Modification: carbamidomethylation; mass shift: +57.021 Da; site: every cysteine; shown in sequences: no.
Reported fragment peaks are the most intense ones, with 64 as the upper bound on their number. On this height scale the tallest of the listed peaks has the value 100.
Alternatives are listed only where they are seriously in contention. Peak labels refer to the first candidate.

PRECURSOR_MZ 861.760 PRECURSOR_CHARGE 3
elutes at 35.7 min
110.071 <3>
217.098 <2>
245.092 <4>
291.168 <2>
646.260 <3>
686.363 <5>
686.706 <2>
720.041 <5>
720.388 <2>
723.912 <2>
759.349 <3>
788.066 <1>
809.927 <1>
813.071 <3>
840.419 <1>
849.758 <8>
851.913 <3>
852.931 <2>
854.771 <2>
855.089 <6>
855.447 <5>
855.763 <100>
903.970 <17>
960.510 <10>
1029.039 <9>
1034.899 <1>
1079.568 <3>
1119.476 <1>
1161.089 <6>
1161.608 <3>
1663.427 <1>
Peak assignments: {"723.912": "y(14) 2+", "809.927": "y(16) 2+ +GD", "903.970": "y(18) 2+ +ST", "960.510": "y(19) 2+ +L", "1029.039": "y(20) 2+ +H", "1079.568": "y(21) 2+ +T", "720.041": "y(21) 3+", "1161.089": "y(22) 2+ +Y", "245.092": "b(2)-H2O", "646.260": "b(5)-H2O", "759.349": "b(6)-H2O", "1119.476": "b(10)-H2O", "855.763": "prec-H2O 3+", "110.071": "imm H"}
Rank 1: [Acetyl]-YGYTHLSTGDLLRSEVSSGSARGK - fairly confident
Calculated mass: 2582.2725 Da | Explained intensity: 79% | Protein match: Adenylate kinase isoenzyme 1 (AK1, P00568) | Neutral mass: 2582.258 Da

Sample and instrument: The sample material stems from Homo sapiens. Cleaved with trypsin. The experiment used HCD for fragmentation.